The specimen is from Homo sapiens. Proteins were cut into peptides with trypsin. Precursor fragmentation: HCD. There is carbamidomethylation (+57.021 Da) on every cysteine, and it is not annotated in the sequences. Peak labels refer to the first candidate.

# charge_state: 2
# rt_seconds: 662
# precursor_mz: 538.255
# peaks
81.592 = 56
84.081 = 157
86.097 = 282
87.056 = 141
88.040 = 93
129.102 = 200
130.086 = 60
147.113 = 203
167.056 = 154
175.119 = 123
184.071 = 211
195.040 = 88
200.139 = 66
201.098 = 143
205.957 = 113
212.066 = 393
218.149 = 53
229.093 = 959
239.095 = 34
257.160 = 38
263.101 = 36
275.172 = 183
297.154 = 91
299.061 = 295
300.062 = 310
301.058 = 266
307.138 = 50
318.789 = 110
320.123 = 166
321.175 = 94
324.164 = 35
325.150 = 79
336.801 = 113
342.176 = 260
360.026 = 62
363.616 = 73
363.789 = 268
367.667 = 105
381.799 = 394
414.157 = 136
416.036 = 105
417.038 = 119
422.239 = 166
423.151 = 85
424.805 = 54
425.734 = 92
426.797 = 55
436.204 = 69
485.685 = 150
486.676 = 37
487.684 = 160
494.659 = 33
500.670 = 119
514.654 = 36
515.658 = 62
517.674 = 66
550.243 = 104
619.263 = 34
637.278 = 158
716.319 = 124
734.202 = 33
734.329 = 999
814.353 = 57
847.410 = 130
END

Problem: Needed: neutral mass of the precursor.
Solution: 1074.495 Da, calculated as (m/z − 1.00728) × 2.

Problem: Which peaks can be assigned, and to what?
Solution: y1 +K at 147.113, y3 +SS at 321.175, y4 +D at 436.204, y5 +N at 550.243, y6 +S at 637.278, y7 +P at 734.329, y7^2 at 367.667, y8 +L at 847.410, b2 +NN at 229.093, b3 +L at 342.176, y1-H2O at 129.102, y1-NH3 at 130.086, y6-H2O at 619.263, y7-H2O at 716.319, b2-NH3 at 212.066, b3-H2O at 324.164, b3-NH3 at 325.150, a1 at 87.056, a2 at 201.098, K-NH3 immonium at 84.081, L/I immonium at 86.097, D immonium at 88.040

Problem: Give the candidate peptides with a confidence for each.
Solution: NNLPSNDSSK
Assignment confidence: 99%
Lower-ranked matches: nothing close

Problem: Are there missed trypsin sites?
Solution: No missed sites.

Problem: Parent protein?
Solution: Nucleolar transcription factor 1 (UBTF, P17480), residues 36 to 45.

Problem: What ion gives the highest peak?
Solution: The m/z 734.329 peak is y7, meaning the last 7 residues (PSNDSSK), charge 1+.